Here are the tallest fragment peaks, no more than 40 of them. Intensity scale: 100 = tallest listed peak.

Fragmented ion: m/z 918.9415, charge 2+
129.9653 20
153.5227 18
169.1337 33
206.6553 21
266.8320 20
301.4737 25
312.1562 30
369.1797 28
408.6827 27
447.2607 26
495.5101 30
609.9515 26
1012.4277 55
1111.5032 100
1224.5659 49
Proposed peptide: LGPVDMLVNC[+57.0215]AGTSMSGK (0.60)
Measured neutral mass: 1835.868 Da
Ions assigned: y10 (1012.4277) | y11 (1111.5032) | y12 (1224.5659) | PVD internal (312.1562) | GPVD internal (369.1797)

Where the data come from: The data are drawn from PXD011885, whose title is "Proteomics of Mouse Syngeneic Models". The sample comes from Mus musculus. The sample: strain: F9; tumor type: teratocarcinoma; extract: membrane-enriched fraction. Digestion was done with trypsin. Instrument used: Q Exactive. Fragmentation used: HCD.